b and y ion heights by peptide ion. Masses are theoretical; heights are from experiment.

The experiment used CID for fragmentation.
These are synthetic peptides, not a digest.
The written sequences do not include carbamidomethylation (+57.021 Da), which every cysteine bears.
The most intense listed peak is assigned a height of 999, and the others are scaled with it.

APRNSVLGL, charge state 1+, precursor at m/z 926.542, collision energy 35
'302.207': 2 [y3]
'325.198': 53 [b3]
'401.276': 2 [y4]
'439.241': 57 [b4]
'488.308': 2 [y5]
'526.273': 50 [b5]
'602.351': 9 [y6]
'625.342': 61 [b6]
'738.426': 94 [b7]
'758.452': 999 [y7]
'795.447': 248 [b8]
'855.505': 59 [y8]

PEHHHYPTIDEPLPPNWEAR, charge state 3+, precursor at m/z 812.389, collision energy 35
'246.156': 24 [y2]
'251.114': 2 [b4++]
'281.143': 2 [y4++]
'338.164': 7 [y5++]
'364.162': 8 [b3]
'375.199': 17 [y3]
'386.690': 20 [y6++]
'401.175': 12 [b6++]
'435.217': 457 [y7++]
'449.701': 8 [b7++]
'491.759': 36 [y8++]
'500.225': 14 [b8++]
'501.220': 20 [b4]
'540.285': 109 [y9++]
'556.767': 54 [b9++]
'561.278': 37 [y4]
'614.281': 258 [b10++]
'638.279': 47 [b5]
'662.320': 16 [y11++]
'675.321': 52 [y5]
'678.802': 456 [b11++]
'718.862': 53 [y12++]
'727.328': 162 [b12++]
'772.374': 110 [y6]
'783.870': 999 [b13++]
'801.343': 130 [b6]
'832.397': 43 [b14++]
'869.426': 799 [y7]
'880.923': 12 [b15++]
'898.395': 13 [b7]
'899.444': 40 [y15++]
'937.945': 18 [b16++]
'967.973': 18 [y16++]
'982.510': 66 [y8]
'999.443': 10 [b8]
'1030.984': 11 [b17++]
'1079.563': 283 [y9]
'1095.506': 71 [b18++]
'1105.032': 14 [y18++]
'1112.527': 18 [b9]
'1131.024': 24 [b19++]
'1208.606': 86 [y10]
'1227.554': 30 [b10]
'1323.633': 50 [y11]
'1356.597': 112 [b11]
'1436.717': 5 [y12]
'1537.765': 4 [y13]
'1566.734': 80 [b13]
'1797.881': 1 [y15]

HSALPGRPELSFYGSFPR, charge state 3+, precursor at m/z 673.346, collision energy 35
'205.113': 1 [b4++]
'210.124': 1 [y3++]
'225.098': 69 [b2]
'272.172': 14 [y2]
'282.150': 3 [y5++]
'296.135': 31 [b3]
'360.201': 20 [b7++]
'363.682': 23 [y6++]
'408.727': 2 [b8++]
'409.219': 98 [b4]
'419.240': 4 [y3]
'437.216': 5 [y7++]
'473.249': 15 [b9++]
'480.732': 2 [y8++]
'506.272': 28 [y4]
'529.791': 41 [b10++]
'537.274': 16 [y9++]
'563.294': 63 [y5]
'573.307': 17 [b11++]
'601.796': 14 [y10++]
'646.841': 28 [b12++]
'650.322': 25 [y11++]
'719.395': 27 [b7]
'726.357': 38 [y6]
'728.373': 28 [y12++]
'756.883': 24 [y13++]
'800.399': 26 [b15++]
'805.410': 859 [y14++]
'816.448': 13 [b8]
'861.952': 352 [y15++]
'873.425': 28 [y7]
'897.470': 999 [y16++]
'960.457': 33 [y8]
'1058.574': 15 [b10]
'1073.542': 33 [y9]
'1145.606': 3 [b11]
'1202.584': 1 [y10]
'1292.675': 1 [b12]
'1299.637': 37 [y11]

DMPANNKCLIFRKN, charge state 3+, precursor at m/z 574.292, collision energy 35
'209.132': 1 [y3++]
'247.075': 29 [b2]
'261.156': 2 [y2]
'282.666': 2 [y4++]
'339.208': 8 [y5++]
'344.127': 5 [b3]
'386.176': 3 [b7++]
'395.750': 4 [y6++]
'415.165': 5 [b4]
'417.257': 6 [y3]
'466.192': 9 [b8++]
'475.766': 9 [y7++]
'522.734': 38 [b9++]
'529.208': 23 [b5]
'564.325': 69 [y4]
'579.276': 2 [b10++]
'596.835': 10 [y9++]
'643.250': 9 [b6]
'652.810': 3 [b11++]
'653.856': 42 [y10++]
'677.409': 27 [y5]
'689.375': 74 [y11++]
'730.860': 21 [b12++]
'737.901': 999 [y12++]
'771.345': 3 [b7]
'790.493': 6 [y6]
'794.908': 46 [b13++]
'803.421': 4 [y13++]
'931.376': 4 [b8]
'950.524': 1 [y7]
'1044.460': 5 [b9]
'1157.544': 2 [b10]

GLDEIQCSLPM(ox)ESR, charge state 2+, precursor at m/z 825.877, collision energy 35
'262.151': 15 [y2]
'286.140': 16 [b3]
'391.194': 25 [y3]
'415.182': 30 [b4]
'418.203': 9 [y7++]
'498.218': 11 [y8++]
'528.266': 62 [b5]
'538.229': 183 [y4]
'562.247': 12 [y9++]
'635.282': 999 [y5]
'656.325': 83 [b6]
'740.824': 56 [y12++]
'748.366': 163 [y6]
'835.398': 117 [y7]
'903.388': 64 [b8]
'995.428': 238 [y8]
'1016.472': 380 [b9]
'1113.525': 37 [b10]
'1123.487': 147 [y9]
'1236.571': 55 [y10]
'1260.560': 18 [b11]
'1365.614': 6 [y11]
'1389.603': 47 [b12]
'1476.635': 31 [b13]

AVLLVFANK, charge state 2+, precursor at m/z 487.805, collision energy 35
'147.113': 9 [y1]
'171.113': 212 [b2]
'240.134': 12 [y4++]
'261.156': 93 [y2]
'284.197': 458 [b3]
'289.668': 1 [y5++]
'332.193': 135 [y3]
'346.211': 2 [y6++]
'397.281': 560 [b4]
'402.753': 616 [y7++]
'452.287': 24 [y8++]
'479.261': 426 [y4]
'496.349': 443 [b5]
'578.330': 905 [y5]
'643.418': 166 [b6]
'691.414': 602 [y6]
'714.455': 98 [b7]
'804.498': 999 [y7]
'828.498': 39 [b8]
'903.566': 4 [y8]

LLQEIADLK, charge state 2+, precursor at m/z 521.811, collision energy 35
'147.113': 3 [y1]
'227.175': 241 [b2]
'260.197': 191 [y2]
'280.176': 6 [y5++]
'355.234': 108 [b3]
'375.224': 179 [y3]
'408.727': 352 [y7++]
'446.261': 216 [y4]
'465.269': 93 [y8++]
'484.277': 83 [b4]
'559.345': 133 [y5]
'597.361': 103 [b5]
'668.398': 114 [b6]
'688.388': 389 [y6]
'783.425': 170 [b7]
'816.446': 999 [y7]
'896.509': 46 [b8]
'929.530': 39 [y8]

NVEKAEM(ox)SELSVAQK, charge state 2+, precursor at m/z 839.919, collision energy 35
'275.171': 69 [y2]
'343.161': 175 [b3]
'346.208': 376 [y3]
'445.277': 152 [y4]
'453.205': 12 [b8++]
'471.256': 88 [b4]
'517.727': 15 [b9++]
'532.309': 355 [y5]
'542.293': 227 [b5]
'569.276': 17 [y10++]
'574.269': 43 [b10++]
'617.785': 47 [b11++]
'645.393': 323 [y6]
'667.319': 28 [b12++]
'668.842': 655 [y12++]
'671.336': 260 [b6]
'702.837': 49 [b13++]
'733.364': 771 [y13++]
'766.867': 40 [b14++]
'774.436': 205 [y7]
'782.898': 131 [y14++]
'818.371': 163 [b7]
'861.468': 364 [y8]
'905.403': 39 [b8]
'1008.503': 405 [y9]
'1034.446': 203 [b9]
'1137.546': 574 [y10]
'1147.530': 293 [b10]
'1208.583': 999 [y11]
'1234.562': 147 [b11]
'1333.630': 333 [b12]
'1336.678': 211 [y12]
'1404.667': 228 [b13]
'1465.720': 131 [y13]
'1532.726': 119 [b14]